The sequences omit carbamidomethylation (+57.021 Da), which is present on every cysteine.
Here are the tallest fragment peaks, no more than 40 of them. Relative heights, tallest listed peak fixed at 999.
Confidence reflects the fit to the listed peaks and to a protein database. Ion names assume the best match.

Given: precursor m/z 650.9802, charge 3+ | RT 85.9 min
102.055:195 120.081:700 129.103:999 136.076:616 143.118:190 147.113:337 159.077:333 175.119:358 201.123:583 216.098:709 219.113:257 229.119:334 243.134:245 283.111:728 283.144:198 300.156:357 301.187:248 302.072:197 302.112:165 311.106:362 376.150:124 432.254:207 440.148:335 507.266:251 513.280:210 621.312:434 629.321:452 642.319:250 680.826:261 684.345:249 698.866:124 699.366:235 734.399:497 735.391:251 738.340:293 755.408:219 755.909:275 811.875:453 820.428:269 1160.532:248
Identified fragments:
b3: 216.098
imm(F): 120.081
y13++: 811.875
y1: 175.119
b2: 159.077
y12++: 738.340
y11++: 680.826
y5: 684.345
y9: 1160.532
y3: 432.254
imm(E): 102.055
Best hit: TGGLFDTVFDVDHDKER
Confidence in the match: 99%
Chemical formula: C85H127N23O30
Mass error: +3.5 ppm
Explained intensity: 29%
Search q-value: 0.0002

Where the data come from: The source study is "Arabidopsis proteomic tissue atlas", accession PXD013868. The sample material stems from Arabidopsis thaliana. Sample details: strain: Columbia-0; genotype: wild type. Enzymatic digestion was performed using trypsin. MS2 spectra: HCD, acquired on Q Exactive HF.